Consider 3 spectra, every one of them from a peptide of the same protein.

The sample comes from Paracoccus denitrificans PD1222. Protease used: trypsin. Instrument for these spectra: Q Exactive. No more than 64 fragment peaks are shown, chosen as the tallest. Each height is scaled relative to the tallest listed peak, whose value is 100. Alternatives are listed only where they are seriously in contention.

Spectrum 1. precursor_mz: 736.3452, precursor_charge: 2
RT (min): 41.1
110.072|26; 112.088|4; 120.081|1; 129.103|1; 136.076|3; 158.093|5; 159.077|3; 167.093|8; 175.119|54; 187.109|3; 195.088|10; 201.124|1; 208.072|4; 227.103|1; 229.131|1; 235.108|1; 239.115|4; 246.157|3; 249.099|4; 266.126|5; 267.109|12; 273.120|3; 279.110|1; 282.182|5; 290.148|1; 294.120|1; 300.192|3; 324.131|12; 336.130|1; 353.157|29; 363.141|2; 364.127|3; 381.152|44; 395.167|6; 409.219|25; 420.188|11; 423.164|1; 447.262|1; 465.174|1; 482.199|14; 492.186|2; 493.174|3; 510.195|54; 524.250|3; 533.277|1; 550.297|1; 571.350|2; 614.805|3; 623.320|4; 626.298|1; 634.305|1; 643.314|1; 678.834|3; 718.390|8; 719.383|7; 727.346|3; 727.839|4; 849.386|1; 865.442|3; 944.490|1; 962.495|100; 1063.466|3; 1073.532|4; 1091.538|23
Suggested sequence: DAGHEPEIVDYAR - almost certain
Ion assignments: y1 = 175.119 | y2 = 246.157 | y3 = 409.219 | y4 = 524.250 | y5 = 623.320 | y7 = 865.442 | y8 = 962.495 | y9 = 1091.538 | y10²⁺ = 614.805 | y11²⁺ = 643.314 | y12²⁺ = 678.834 | b4 = 381.152 | b5 = 510.195 | b10 = 1063.466 | y1-NH3 = 158.093 | y2-NH3 = 229.131 | y6-H2O = 718.390 | y8-H2O = 944.490 | y9-H2O = 1073.532 | y11-H2O²⁺ = 634.305 | b4-H2O = 363.141 | b5-H2O = 492.186 | a2 = 159.077 | a4 = 353.157 | a5 = 482.199 | prec-H2O²⁺ = 727.346 | prec-NH3²⁺ = 727.839 | GH-CO internal = 167.093 | GH internal = 195.088 | EP internal = 227.103 | YA internal = 235.108 | HE-CO internal = 239.115 | HE-H2O internal = 249.099 | AGH internal = 266.126 | HE internal = 267.109 | GHE internal = 324.131 | AGHE internal = 395.167 | immonium H = 110.072 | immonium R-NH3 = 112.088 | immonium Y = 136.076

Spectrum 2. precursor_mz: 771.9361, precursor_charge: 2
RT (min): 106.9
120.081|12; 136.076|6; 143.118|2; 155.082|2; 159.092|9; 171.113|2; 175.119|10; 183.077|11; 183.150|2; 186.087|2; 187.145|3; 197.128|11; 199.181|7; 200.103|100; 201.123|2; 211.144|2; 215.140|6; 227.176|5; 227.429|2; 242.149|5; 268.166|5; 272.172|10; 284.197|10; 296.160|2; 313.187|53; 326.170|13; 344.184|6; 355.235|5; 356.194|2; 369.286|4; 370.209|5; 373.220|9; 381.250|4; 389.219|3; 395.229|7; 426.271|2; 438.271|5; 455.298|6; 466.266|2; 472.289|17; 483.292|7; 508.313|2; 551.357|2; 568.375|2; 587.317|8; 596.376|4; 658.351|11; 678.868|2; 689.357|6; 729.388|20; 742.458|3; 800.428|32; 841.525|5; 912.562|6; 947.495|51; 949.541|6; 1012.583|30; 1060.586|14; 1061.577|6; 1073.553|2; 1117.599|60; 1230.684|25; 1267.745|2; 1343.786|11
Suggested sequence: AQLLGLFAAADVTPR - almost certain
Ion assignments: y1 = 175.119 | y2 = 272.172 | y3 = 373.220 | y4 = 472.289 | y5 = 587.317 | y6 = 658.351 | y7 = 729.388 | y8 = 800.428 | y9 = 947.495 | y10 = 1060.586 | y11 = 1117.599 | y12 = 1230.684 | b2 = 200.103 | b3 = 313.187 | b4 = 426.271 | b5 = 483.292 | b6 = 596.376 | y3-NH3 = 356.194 | b2-NH3 = 183.077 | b3-NH3 = 296.160 | b5-NH3 = 466.266 | a5 = 455.298 | LG-CO internal = 143.118 | LG internal = 171.113 | LL-CO internal = 199.181 | VT internal = 201.123 | LL internal = 227.176 | QL internal = 242.149 | LLG internal = 284.197 | QLL internal = 355.235 | GLFA internal = 389.219 | immonium F = 120.081

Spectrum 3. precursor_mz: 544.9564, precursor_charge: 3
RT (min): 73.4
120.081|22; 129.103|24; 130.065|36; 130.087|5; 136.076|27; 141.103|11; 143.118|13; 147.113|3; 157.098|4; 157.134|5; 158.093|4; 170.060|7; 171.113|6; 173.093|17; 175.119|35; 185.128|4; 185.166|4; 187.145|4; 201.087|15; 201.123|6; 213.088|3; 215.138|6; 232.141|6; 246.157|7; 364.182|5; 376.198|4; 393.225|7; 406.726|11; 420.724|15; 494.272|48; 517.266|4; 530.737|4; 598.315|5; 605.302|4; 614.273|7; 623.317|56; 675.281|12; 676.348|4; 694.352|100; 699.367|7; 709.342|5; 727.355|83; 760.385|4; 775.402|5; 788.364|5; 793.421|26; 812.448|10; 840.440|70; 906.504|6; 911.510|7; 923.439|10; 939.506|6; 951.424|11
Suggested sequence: LC(cam)RPAELVAETFAR - almost certain
Ion assignments: y1 = 175.119 | y2 = 246.157 | y3 = 393.225 | y4 = 494.272 | y5 = 623.317 | y6 = 694.352 | y7 = 793.421 | y8 = 906.504 | y13²⁺ = 760.385 | b5 = 598.315 | b6 = 727.355 | b6²⁺ = 364.182 | b7 = 840.440 | b7²⁺ = 420.724 | b8 = 939.506 | y1-NH3 = 158.093 | y3-NH3 = 376.198 | y5-H2O = 605.302 | y6-H2O = 676.348 | b6-H2O = 709.342 | a7 = 812.448 | a8 = 911.510 | VA-CO internal = 143.118 | VA internal = 171.113 | AE-CO internal = 173.093 | AE internal = 201.087 | immonium F = 120.081

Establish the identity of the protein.
Arsenate reductase (Pden_2271, A1B4B9).

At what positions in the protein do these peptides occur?
DAGHEPEIVDYAR (22-34), AQLLGLFAAADVTPR (40-54), LCRPAELVAETFAR (101-114).

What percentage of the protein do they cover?
42 of 114 residues, which is 37%.